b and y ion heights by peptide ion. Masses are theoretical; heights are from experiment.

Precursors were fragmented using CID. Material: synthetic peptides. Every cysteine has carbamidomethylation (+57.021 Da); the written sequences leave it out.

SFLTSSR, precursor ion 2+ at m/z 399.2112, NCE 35
563.3148;100.0 "y5" / 235.1077;50.0 "b2" / 450.2307;43.0 "y4" / 348.1918;24.0 "b3" / 349.1830;22.0 "y3" /
449.2395;12.0 "b4" / 262.1510;6.0 "y2" / 536.2715;4.0 "b5" / 282.1610;2.0 "y5^2+" / 175.1190;1.0 "y1" /
355.6952;1.0 "y6^2+"

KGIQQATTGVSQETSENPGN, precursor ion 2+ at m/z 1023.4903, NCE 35
984.5472;100.0 "b10" / 1759.8457;77.0 "b17" / 1062.4335;42.0 "y10" / 880.4265;35.0 "b17^2+" / 1645.8027;35.0 "b16" /
957.4636;29.0 "b19^2+" / 828.4574;26.0 "b8" / 1328.6804;25.0 "b13" / 1429.7281;21.0 "b14" / 1199.6378;18.0 "b12" /
727.4097;14.0 "b7" / 1071.5793;14.0 "b11" / 1218.5233;14.0 "y12" / 401.1779;13.0 "y4" / 626.3621;12.0 "b6" /
718.3002;12.0 "y7" / 1319.5709;12.0 "y13" / 847.3428;10.0 "y8" / 1420.6187;10.0 "y14" / 1516.7601;9.0 "b15" /
975.4014;8.0 "y9" / 617.2526;7.0 "y6" / 885.4789;7.0 "b9" / 928.9529;6.0 "b18^2+" / 287.1350;5.0 "y3" /
758.8837;5.0 "b15^2+" / 555.3250;4.0 "b5" / 1491.6558;4.0 "y15" / 823.4050;3.0 "b16^2+" / 1161.5018;3.0 "y11" /
1619.7144;3.0 "y16" / 427.2664;2.0 "b4" / 530.2205;2.0 "y5" / 600.3226;2.0 "b12^2+" / 715.3677;2.0 "b14^2+" /
1747.7729;2.0 "y17"

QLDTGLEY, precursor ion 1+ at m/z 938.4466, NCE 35
757.3727;100.0 "b7" / 628.3301;43.0 "b6" / 582.2770;17.0 "y5" / 697.3039;13.0 "y6" / 515.2460;7.0 "b5" /
458.2245;5.0 "b4" / 357.1768;4.0 "b3" / 481.2293;3.0 "y4" / 424.2078;2.0 "y3" / 311.1237;1.0 "y2" /
810.3880;1.0 "y7"

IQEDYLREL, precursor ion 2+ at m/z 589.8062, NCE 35
937.4625;100.0 "y7" / 524.2589;82.0 "b8^2+" / 533.2642;30.0 "y8^2+" / 242.1499;26.0 "b2" / 530.3297;25.0 "y4" /
417.2456;23.0 "y3" / 808.4199;22.0 "y6" / 693.3930;16.0 "y5" / 918.4680;14.0 "b7" / 762.3668;10.0 "b6" /
486.2195;9.0 "b4" / 459.7376;8.0 "b7^2+" / 371.1925;7.0 "b3" / 1047.5105;7.0 "b8" / 649.2828;6.0 "b5" /
469.2349;5.0 "y7^2+" / 1065.5211;5.0 "y8" / 261.1445;4.0 "y2" / 404.7136;2.0 "y6^2+"

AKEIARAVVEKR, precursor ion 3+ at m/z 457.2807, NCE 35
585.8513;100.0 "y10^2+" / 521.3300;22.0 "y9^2+" / 303.2139;17.0 "y2" / 442.2660;8.0 "b4" / 598.3615;8.0 "b11^2+" /
175.1190;7.0 "y1" / 200.1394;7.0 "b2" / 531.3250;7.0 "y4" / 534.3140;7.0 "b10^2+" / 420.2585;6.0 "b8^2+" /
432.2565;5.0 "y3" / 329.1819;4.0 "b3" / 429.2694;4.0 "y7^2+" / 464.7880;4.0 "y8^2+" / 649.8988;3.0 "y11^2+" /
370.7243;2.0 "b7^2+" / 469.7927;2.0 "b9^2+" / 513.3031;2.0 "b5" / 266.1661;1.0 "y4^2+" / 335.2057;1.0 "b6^2+" /
701.4304;1.0 "y6" / 740.4413;1.0 "b7"

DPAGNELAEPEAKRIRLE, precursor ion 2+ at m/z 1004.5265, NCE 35
947.0131;100.0 "y17^2+" / 898.4867;13.0 "y16^2+" / 1111.6582;12.0 "y9" / 862.9681;4.0 "y15^2+" / 885.5629;4.0 "y7" /
897.3948;3.0 "b9" / 556.3328;2.0 "y9^2+" / 712.9146;2.0 "y12^2+" / 874.4579;2.0 "b16^2+" / 930.9999;2.0 "b17^2+" /
768.3522;1.0 "b8"

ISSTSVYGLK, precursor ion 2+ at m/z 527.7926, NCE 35
854.4618;100.0 "y8" / 941.4938;47.0 "y9" / 201.1234;21.0 "b2" / 767.4298;20.0 "y7" / 666.3821;18.0 "y6" /
480.2816;13.0 "y4" / 471.2505;7.0 "y9^2+" / 579.3501;7.0 "y5" / 317.2183;5.0 "y3" / 427.7346;5.0 "y8^2+" /
908.4724;5.0 "b9" / 575.3035;3.0 "b6" / 389.2031;2.0 "b4" / 738.3668;1.0 "b7"

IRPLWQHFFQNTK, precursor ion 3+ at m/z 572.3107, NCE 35
784.3988;100.0 "y6" / 466.2667;75.5 "b7^2+" / 637.3304;73.3 "y5" / 794.4672;66.7 "b6" / 539.8009;57.8 "b8^2+" /
784.9097;57.8 "b12^2+" / 723.3699;53.3 "y11^2+" / 461.2325;46.7 "y7^2+" / 921.4577;37.8 "y7" / 734.3859;33.3 "b11^2+" /
525.2618;28.9 "y8^2+" / 666.4086;24.4 "b5" / 397.7372;22.2 "b6^2+" / 677.3644;22.2 "b10^2+" / 480.3293;20.0 "b4" /
613.3351;20.0 "b9^2+" / 270.1924;17.8 "b2" / 490.2620;17.8 "y4" / 392.7030;15.6 "y6^2+" / 333.7079;11.1 "b5^2+" /
931.5261;8.9 "b7" / 362.2034;6.7 "y3" / 248.1605;4.4 "y2" / 801.4204;4.4 "y12^2+" / 618.3015;2.2 "y9^2+"

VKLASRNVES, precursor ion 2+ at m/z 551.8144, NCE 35
499.3239;100.0 "b5" / 875.4581;88.0 "y8" / 762.3741;38.0 "y7" / 502.2802;33.0 "y9^2+" / 691.3369;18.0 "y6" /
341.2547;13.0 "b3" / 868.5363;13.0 "b8" / 228.1707;12.0 "b2" / 434.7718;10.0 "b8^2+" / 412.2918;5.0 "b4" /
604.3049;4.0 "y5" / 655.4250;4.0 "b6" / 769.4679;4.0 "b7" / 385.2376;3.0 "b7^2+" / 235.0925;1.0 "y2" /
438.2327;1.0 "y8^2+" / 997.5789;1.0 "b9"

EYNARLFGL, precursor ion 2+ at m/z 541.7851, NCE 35
189.1234;100.0 "y2" / 336.1918;92.9 "y3" / 894.4468;73.8 "b7" / 605.3770;69.0 "y5" / 790.4570;61.9 "y7" /
449.2758;38.1 "y4" / 747.3784;38.1 "b6" / 476.2378;33.3 "b8^2+" / 676.4141;33.3 "y6" / 395.7321;21.4 "y7^2+" /
477.2638;19.0 "y8^2+" / 634.2944;19.0 "b5" / 293.1132;14.3 "b2" / 447.7271;14.3 "b7^2+" / 951.4683;9.5 "b8" /
407.1561;7.1 "b3" / 478.1932;7.1 "b4"

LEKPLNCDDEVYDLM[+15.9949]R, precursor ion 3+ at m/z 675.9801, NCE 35
713.3287;100.0 "y5" / 657.3057;43.0 "b11^2+" / 892.4031;31.0 "y14^2+" / 550.2654;30.0 "y4" / 828.3557;22.0 "y13^2+" /
812.3971;18.0 "y6" / 607.7715;12.0 "b10^2+" / 666.2657;10.0 "y10^2+" / 796.3509;10.0 "b13^2+" / 435.2384;9.0 "y3" /
543.2502;9.0 "b9^2+" / 1056.4667;8.0 "y8" / 738.8374;7.0 "b12^2+" / 357.1680;6.0 "y5^2+" / 371.2289;6.0 "b3" /
485.7368;5.0 "b8^2+" / 528.7369;5.0 "y8^2+" / 581.3657;5.0 "b5" / 723.2872;5.0 "y11^2+" / 941.4397;5.0 "y7" /
1214.5358;5.0 "b10" / 243.1339;4.0 "b2" / 695.4086;4.0 "b6" / 1313.6042;4.0 "b11" / 322.1544;3.0 "y2" /
406.7022;3.0 "y6^2+" / 956.9244;3.0 "y15^2+" / 970.4662;3.0 "b8" / 428.2233;2.0 "b7^2+" / 468.2816;2.0 "b4" /
852.8929;2.0 "b14^2+" / 926.4106;2.0 "b15^2+" / 1085.4932;2.0 "b9" / 586.2504;1.0 "y9^2+" / 855.4393;1.0 "b7"

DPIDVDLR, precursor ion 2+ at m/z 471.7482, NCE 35
617.3253;100.0 "y5" / 288.2030;72.0 "y2" / 655.2933;49.0 "b6" / 730.4094;28.0 "y6" / 326.1711;27.0 "b3" /
502.2984;27.0 "y4" / 441.1980;21.0 "b4" / 414.2347;19.0 "y7^2+" / 403.2299;18.0 "y3" / 540.2664;15.0 "b5" /
365.7083;14.0 "y6^2+" / 213.0870;11.0 "b2" / 175.1190;3.0 "y1" / 768.3774;2.0 "b7"